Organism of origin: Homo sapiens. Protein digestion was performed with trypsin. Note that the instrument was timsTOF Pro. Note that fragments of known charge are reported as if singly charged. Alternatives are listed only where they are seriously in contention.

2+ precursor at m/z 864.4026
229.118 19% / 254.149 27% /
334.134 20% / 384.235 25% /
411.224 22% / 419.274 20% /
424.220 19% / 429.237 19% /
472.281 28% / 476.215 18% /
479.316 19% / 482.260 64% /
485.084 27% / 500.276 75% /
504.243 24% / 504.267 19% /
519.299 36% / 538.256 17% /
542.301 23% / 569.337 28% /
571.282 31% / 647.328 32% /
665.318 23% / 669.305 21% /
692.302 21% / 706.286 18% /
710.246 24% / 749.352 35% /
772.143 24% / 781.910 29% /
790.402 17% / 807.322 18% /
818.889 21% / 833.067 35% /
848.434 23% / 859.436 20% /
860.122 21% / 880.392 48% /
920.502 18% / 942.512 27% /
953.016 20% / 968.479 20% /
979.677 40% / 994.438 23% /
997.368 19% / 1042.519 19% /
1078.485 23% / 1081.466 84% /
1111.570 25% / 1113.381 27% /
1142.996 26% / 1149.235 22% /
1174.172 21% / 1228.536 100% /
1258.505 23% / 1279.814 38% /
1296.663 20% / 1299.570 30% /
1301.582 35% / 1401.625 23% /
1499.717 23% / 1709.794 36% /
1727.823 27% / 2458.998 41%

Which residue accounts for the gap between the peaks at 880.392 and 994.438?
Gap: 114.046 | Match: asparagine (N) | Residue mass: 114.043

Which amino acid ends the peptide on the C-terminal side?
Lysine (K).

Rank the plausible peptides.
N(+0.98)LVTAFSNMDDMLQK
Chance of being right: 99%

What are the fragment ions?
519.299: y4 | 749.352: y6 | 880.392: y7 | 994.438: y8 | 1081.466: y9 | 1228.536: y10 | 1299.570: y11 | 1499.717: y13 | 229.118: b2 | 429.237: b4 | 500.276: b5 | 692.302: y12-NH3++ | 411.224: b4-H2O | 482.260: b5-H2O | 472.281: a5